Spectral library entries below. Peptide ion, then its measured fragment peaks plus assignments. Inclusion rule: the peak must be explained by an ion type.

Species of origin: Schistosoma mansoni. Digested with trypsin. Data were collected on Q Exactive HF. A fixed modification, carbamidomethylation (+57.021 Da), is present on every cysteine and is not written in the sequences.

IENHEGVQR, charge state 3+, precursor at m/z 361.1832
84.045: 68 [imm. E-H2O]
86.097: 999 [imm. L/I]
110.071: 267 [imm. H]
175.119: 115 [y1]
303.178: 65 [y2]
459.265: 216 [y4]
588.308: 469 [y5]
How sure: confident, 98%

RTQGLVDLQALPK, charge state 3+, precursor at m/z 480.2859
70.065: 101 [imm. P]
72.081: 282 [imm. V]
84.081: 69 [imm. K-NH3]
86.097: 999 [imm. L/I]
101.071: 50 [imm. Q]
129.102: 69 [y1-H2O]
130.086: 39 [y1-NH3]
147.113: 62 [y1]
226.155: 27 [y2-H2O]
244.165: 150 [y2]
313.185: 23 [internal LQA]
357.177: 44 [internal DLQ]
415.242: 34 [a4]
428.215: 83 [internal DLQA]
443.236: 198 [b4]
528.325: 120 [a5]
556.318: 229 [b5]
770.410: 137 [b7]
784.454: 39 [y7]
How sure: probable, 90%